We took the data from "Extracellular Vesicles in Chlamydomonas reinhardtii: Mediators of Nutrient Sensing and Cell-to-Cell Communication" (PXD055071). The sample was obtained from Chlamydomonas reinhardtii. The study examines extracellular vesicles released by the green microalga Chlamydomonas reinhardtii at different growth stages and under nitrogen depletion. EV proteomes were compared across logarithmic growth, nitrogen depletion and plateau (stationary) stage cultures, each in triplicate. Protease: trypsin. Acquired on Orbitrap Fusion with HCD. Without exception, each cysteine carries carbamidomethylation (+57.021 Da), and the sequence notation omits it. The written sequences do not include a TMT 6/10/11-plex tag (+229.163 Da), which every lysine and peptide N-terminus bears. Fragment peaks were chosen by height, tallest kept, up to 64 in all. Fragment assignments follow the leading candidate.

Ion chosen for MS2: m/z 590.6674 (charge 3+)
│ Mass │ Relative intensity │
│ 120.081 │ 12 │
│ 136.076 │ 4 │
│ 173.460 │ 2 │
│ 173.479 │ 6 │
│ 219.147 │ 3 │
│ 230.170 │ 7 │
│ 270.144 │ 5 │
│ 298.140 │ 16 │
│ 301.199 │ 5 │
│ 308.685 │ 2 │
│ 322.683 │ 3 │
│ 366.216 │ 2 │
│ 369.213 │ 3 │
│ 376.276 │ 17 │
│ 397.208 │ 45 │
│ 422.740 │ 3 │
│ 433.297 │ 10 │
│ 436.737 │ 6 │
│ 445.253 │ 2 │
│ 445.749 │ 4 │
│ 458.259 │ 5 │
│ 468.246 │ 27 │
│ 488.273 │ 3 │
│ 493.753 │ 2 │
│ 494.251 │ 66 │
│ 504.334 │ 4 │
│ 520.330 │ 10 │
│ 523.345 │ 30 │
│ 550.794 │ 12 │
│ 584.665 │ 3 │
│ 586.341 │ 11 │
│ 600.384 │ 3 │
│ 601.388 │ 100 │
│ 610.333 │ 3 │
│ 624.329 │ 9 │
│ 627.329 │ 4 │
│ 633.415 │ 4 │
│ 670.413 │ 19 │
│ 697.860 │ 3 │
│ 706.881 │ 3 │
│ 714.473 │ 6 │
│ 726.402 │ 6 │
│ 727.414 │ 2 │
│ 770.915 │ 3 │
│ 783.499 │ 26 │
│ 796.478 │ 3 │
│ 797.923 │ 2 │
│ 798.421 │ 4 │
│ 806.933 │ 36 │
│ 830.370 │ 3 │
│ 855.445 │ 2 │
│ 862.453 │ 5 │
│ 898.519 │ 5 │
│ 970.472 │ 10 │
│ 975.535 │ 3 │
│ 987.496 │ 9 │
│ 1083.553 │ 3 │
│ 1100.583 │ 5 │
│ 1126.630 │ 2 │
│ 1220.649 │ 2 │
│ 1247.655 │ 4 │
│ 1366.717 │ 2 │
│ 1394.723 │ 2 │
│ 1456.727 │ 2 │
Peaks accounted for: 494.251 -> b6++; 523.345 -> y2; 783.499 -> y4; 670.413 -> y3; 376.276 -> y1; 550.794 -> b7++; 120.081 -> immonium F; 970.472 -> b6-NH3; 987.496 -> b6; 624.329 -> b8++; 230.170 -> whole tag; 436.737 -> b5++; 726.402 -> b4-NH3; 898.519 -> y5; 1100.583 -> b7; 1247.655 -> b8; 627.329 -> b3-NH3; 322.683 -> b3++; 1083.553 -> b7-NH3; 584.665 -> precursor-H2O+++; 697.860 -> b9++; 1126.630 -> y7; 855.445 -> b5-NH3; 1394.723 -> b9; 1366.717 -> a9
Candidate: EREVEDLFFK [90%]; or REEVEDLFFK [10%]
These differ by one swap of neighbours.
Elemental formula: C76[13C]8H130N16[15N]2O23; Precursor mass error: +2.2 ppm; Matched intensity: 43%; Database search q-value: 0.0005; Source protein: RRM domain-containing protein (CHLRE_01g026450v5, A8HQ72); Location: 17-26; Organism: Chlamydomonas reinhardtii; Observed mass: 1768.980 Da; Residues the ladder does not order: E1-E3, V4-E5